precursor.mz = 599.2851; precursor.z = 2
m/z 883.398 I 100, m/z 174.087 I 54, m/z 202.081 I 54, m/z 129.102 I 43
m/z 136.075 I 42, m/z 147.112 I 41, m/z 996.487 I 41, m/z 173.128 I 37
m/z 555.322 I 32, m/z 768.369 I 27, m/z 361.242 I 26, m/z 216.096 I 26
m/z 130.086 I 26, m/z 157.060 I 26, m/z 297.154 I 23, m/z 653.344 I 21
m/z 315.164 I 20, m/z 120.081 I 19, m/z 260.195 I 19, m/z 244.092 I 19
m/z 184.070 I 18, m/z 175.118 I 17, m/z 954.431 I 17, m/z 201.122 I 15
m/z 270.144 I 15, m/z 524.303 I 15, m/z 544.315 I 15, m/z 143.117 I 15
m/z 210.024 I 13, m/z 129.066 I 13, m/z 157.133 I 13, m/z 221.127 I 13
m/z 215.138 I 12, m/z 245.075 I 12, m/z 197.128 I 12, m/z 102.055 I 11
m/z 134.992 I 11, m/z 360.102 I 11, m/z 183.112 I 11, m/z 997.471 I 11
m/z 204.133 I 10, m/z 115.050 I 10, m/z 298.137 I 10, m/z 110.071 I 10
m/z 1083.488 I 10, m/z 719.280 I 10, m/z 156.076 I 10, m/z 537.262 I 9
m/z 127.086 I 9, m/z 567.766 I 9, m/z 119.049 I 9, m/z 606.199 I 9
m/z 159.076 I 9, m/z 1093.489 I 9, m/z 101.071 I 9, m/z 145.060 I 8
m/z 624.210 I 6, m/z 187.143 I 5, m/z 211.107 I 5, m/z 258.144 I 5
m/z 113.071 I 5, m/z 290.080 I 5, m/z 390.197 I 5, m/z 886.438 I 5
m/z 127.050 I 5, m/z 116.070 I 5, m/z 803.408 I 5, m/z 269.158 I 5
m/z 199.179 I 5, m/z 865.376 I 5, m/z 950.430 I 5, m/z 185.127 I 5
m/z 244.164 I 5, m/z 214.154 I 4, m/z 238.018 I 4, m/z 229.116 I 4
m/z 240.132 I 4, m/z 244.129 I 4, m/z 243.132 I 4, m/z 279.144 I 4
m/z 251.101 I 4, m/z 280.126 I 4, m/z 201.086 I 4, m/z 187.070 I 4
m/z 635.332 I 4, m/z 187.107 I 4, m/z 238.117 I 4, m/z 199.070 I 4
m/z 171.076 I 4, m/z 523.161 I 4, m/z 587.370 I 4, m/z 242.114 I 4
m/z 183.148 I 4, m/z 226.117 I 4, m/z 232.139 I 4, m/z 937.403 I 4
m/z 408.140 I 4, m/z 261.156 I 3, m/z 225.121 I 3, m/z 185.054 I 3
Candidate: NSIDDEYTLK, 0.99
Error: -0.4 ppm; Explained intensity: 55%; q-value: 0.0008; Neutral mass: 1196.556 Da
Fragment matches: 883.398 -> y(7), 174.087 -> a(2), 202.081 -> b(2), 129.102 -> y(1)-H2O, 136.075 -> imm. Y, 147.112 -> y(1), 996.487 -> y(8), 173.128 -> int SI-CO, 768.369 -> y(6), 361.242 -> y(3), 130.086 -> y(1)-NH3, 297.154 -> b(3)-H2O, 653.344 -> y(5), 315.164 -> b(3), 260.195 -> y(2), 184.070 -> b(2)-H2O, 201.122 -> int SI, 524.303 -> y(4), 215.138 -> int TL, 245.075 -> int DE, 197.128 -> int TL-H2O, 102.055 -> imm. E, 360.102 -> int DDE, 183.112 -> int SI-H2O, 298.137 -> b(3)-NH3, 187.143 -> int TL-CO, 229.116 -> int ID, 635.332 -> y(5)-H2O, 523.161 -> int DDEY, 408.140 -> int DEY, 185.054 -> b(2)-NH3

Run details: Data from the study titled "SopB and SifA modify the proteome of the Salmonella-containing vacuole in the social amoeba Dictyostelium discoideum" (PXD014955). The study's record names Dictyostelium discoideum and Salmonella enterica subsp. enterica serovar Typhimurium str. 14028S. Vacuole-enriched fractions run on NuPAGE 4-12% gel, each lane cut into 10 slices, reduced, alkylated, in-gel trypsin digestion, C18 desalting; nano-LC (EASY-nLC 1000, 15 cm C18, 30 min gradient) on Q Exactive Plus, DDA top-10 HCD. Recorded for this sample: fraction: gel slice 5. Proteolysis was carried out with trypsin. MS/MS fragmentation: HCD.